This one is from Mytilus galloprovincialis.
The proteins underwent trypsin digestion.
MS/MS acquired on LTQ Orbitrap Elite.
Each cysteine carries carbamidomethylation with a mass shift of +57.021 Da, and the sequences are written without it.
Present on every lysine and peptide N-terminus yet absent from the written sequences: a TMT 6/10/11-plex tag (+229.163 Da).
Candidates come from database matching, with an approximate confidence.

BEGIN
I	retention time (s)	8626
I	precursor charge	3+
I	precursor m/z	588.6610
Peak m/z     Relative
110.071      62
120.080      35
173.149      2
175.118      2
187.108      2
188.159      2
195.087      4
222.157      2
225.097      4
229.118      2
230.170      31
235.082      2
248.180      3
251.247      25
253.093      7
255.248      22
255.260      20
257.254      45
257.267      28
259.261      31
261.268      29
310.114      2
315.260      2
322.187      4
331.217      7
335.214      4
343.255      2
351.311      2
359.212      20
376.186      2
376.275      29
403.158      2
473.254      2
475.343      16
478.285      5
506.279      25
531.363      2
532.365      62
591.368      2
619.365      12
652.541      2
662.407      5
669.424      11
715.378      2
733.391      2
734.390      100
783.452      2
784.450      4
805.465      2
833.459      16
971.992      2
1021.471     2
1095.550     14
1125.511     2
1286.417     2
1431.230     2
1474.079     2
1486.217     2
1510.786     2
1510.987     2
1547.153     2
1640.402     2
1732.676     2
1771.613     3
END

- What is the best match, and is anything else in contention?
  EFLDVFDHGVK
Confidence: 99%

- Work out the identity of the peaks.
  110.071: immonium H, 120.080: immonium F, 195.087: internal-HG, 225.097: internal-DH-CO, 229.118: internal-LD, 230.170: intact tag, 253.093: internal-DH, 310.114: internal-DHG, 331.217: a1, 335.214: y4^2+, 359.212: b1, 376.186: internal-FLD, 376.275: y1, 475.343: y2, 478.285: a2, 506.279: b2, 532.365: y3, 591.368: a3, 619.365: b3, 669.424: y4, 734.390: b4, 784.450: y5, 805.465: a5, 833.459: b5, 1095.550: b7

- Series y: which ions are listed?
  y1, y2, y3, y4 and y5.

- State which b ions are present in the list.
  b1, b2, b3, b4, b5 and b7.

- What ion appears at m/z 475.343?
  Ion y2 is the peak at m/z 475.343: the last 2 residues (VK), charge 1+.

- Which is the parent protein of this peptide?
  EF-hand domain-containing protein (MGAL_10B017415, A0A8B6ELY9), residues 115 to 125.